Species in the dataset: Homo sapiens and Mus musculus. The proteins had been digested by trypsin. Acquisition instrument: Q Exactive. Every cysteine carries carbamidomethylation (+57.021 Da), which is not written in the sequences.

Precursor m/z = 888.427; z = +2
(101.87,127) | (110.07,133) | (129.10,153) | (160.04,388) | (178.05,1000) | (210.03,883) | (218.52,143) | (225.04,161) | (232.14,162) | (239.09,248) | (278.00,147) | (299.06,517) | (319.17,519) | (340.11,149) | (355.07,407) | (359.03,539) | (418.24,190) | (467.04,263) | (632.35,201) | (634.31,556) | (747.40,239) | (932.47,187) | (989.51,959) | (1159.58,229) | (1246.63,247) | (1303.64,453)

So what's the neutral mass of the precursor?
It is 1774.839 Da, since (m/z − 1.00728) × 2 gives that value.

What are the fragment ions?
y_2 232.14, y_3 319.17, y_4 418.24, y_6 634.31, y_7 747.40, y_9 932.47, y_10 989.51, y_12 1159.58, y_13 1246.63, y_14 1303.64

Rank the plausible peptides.
ASEGQGSGLGGQLSEVSGR
Probability correct: 99%

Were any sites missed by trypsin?
There are none.